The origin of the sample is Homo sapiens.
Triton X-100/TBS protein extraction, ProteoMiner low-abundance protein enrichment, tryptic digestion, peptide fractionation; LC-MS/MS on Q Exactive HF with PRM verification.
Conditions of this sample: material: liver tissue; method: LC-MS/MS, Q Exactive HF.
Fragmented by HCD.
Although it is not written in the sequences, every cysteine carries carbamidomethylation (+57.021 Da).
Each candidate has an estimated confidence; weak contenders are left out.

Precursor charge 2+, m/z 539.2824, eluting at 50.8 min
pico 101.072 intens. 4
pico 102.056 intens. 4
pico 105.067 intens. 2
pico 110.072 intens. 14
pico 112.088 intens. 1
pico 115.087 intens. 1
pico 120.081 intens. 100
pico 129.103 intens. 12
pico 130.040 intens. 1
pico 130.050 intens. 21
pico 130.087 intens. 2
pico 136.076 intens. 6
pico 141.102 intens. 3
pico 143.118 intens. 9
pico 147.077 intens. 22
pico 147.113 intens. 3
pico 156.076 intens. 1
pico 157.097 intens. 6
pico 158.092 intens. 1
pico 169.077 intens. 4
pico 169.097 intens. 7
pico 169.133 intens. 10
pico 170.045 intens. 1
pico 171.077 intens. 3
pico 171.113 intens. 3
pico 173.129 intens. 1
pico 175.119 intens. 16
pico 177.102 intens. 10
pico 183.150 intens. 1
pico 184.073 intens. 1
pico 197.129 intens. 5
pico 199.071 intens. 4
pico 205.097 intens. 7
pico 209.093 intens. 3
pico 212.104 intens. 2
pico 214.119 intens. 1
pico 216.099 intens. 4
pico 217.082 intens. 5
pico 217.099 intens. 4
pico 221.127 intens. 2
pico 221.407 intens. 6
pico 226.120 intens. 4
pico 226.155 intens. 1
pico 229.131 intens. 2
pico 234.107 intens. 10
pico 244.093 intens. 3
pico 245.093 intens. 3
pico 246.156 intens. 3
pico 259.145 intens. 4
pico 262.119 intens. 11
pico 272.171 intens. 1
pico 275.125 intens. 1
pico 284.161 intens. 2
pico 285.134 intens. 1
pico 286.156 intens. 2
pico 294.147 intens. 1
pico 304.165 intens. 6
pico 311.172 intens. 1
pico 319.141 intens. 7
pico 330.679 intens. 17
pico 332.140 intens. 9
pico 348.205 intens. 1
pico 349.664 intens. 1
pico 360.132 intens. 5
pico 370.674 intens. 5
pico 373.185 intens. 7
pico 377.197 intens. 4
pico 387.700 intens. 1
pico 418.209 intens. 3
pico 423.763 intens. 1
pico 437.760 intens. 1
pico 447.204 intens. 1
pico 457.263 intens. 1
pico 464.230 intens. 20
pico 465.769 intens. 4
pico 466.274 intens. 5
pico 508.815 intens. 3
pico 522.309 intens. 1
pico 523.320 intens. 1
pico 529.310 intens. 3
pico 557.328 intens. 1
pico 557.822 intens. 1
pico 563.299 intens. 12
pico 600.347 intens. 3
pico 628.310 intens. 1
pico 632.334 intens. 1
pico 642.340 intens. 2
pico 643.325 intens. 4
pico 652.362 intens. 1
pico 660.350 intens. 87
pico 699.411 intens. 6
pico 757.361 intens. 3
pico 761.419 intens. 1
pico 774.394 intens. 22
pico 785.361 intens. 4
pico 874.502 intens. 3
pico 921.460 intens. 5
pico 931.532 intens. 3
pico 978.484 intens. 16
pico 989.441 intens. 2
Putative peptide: VGFNPVSMAR [0.99]
Modified residues: none
Chemical formula: C47H76N14O13S
Monoisotopic mass: 1076.5437 Da
Share of listed intensity explained: 61%
Bonds covered: 9 of 9
Protein match: Glucokinase regulatory protein (GCKR, Q14397)
Measured neutral mass: 1076.550 Da
Residues whose order the peaks leave open: none
Peak labels: 112.09 imm R-NH3, 120.08 imm F, 129.10 a2, 157.10 b2, 158.09 y1-NH3, 169.13 int. PV-CO, 175.12 y1, 177.10 int. GF-CO, 197.13 int. PV, 205.10 int. GF, 212.10 int. NP, 229.13 y2-NH3, 246.16 y2, 262.12 int. FN, 284.16 int. PVS, 286.16 b3-H2O, 304.17 b3, 311.17 int. NPV, 319.14 int. GFN, 330.68 y6^2, 377.20 y3, 387.70 y7^2, 418.21 b4, 447.20 y4-NH3, 464.23 y4, 563.30 y5, 642.34 y6-H2O, 643.33 y6-NH3, 660.35 y6, 757.36 y7-NH3, 774.39 y7, 921.46 y8, 978.48 y9